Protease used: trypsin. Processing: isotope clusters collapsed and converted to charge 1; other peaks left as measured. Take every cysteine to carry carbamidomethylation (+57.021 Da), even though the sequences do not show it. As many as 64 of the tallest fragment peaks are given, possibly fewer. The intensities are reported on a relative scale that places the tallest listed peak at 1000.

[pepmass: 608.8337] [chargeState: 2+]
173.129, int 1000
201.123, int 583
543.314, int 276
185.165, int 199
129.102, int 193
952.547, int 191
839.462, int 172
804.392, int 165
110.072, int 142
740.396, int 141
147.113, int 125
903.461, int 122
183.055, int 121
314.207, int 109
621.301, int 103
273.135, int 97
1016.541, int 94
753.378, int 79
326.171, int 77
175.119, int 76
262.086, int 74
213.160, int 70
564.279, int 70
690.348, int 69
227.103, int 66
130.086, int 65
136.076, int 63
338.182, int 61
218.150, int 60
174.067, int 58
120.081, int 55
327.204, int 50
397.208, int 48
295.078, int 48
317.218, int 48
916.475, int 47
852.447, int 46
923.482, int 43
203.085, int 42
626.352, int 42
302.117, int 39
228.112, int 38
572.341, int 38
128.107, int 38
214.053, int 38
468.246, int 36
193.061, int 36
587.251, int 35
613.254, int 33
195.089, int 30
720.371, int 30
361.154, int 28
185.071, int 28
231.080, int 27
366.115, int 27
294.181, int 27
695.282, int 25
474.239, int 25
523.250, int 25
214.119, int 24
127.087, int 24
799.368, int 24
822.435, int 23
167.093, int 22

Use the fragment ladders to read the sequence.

The neutral mass calculated from the precursor m/z 608.8337 and charge 2+ is 1215.653 Da.

y series, read from the C-terminus, starting from water plus a proton (19.018):
y1 147.113: +128.095 = K
y2 218.150: +71.037 = A
y3 317.218: +99.068 = V
y5 543.314: +226.096 = a gap that may be E + P (this step gives no order)
y6 690.348: +147.034 = M(+15.99)
y7 804.392: +114.044 = N
y8 903.461: +99.069 = V
y9 1016.541: +113.080 = L/I
Delta mass, final y ion to intact peptide (MH+): 200.12 = a gap that may be L/I + S, or T + V (this step gives no order)

b series, read from the N-terminus, starting from a proton (1.007):
b2 201.123: +200.116 = a gap that may be L/I + S, or T + V (this step gives no order)
b3 314.207: +113.084 = L/I

Together the steps give [200.116]LVNM[Oxidation][226.096]VAK, with each open stretch written as its mass. L stands for leucine or isoleucine, which have the same mass.

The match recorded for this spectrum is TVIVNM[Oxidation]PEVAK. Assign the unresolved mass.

200.116: TV, 200.116 by calculation
226.096: PE, 226.095 by calculation
Total: 1215.653 Da calculated, 1215.653 Da from the precursor.

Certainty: very strong
Peak labels:
| m/z | ion |
|---|---|
| 147.113 | y1 |
| 218.150 | y2 |
| 317.218 | y3 |
| 543.314 | y5 |
| 690.348 | y6 |
| 804.392 | y7 |
| 903.461 | y8 |
| 1016.541 | y9 |
| 201.123 | b2 |
| 314.207 | b3 |
| 129.102 | y1-H2O |
| 130.086 | y1-NH3 |
| 626.352 | y6-CH4SO |
| 740.396 | y7-CH4SO |
| 839.462 | y8-CH4SO |
| 952.547 | y9-CH4SO |
| 173.129 | a2 |
| 185.165 | VI-CO internal |
| 213.160 | VI internal |
| 214.119 | VN internal |
| 227.103 | PE internal |
| 262.086 | NM[Oxidation] internal |
| 326.171 | PEV internal |
| 327.204 | IVN internal |
| 361.154 | VNM[Oxidation] internal |
| 397.208 | PEVA internal |
| 474.239 | IVNM[Oxidation] internal |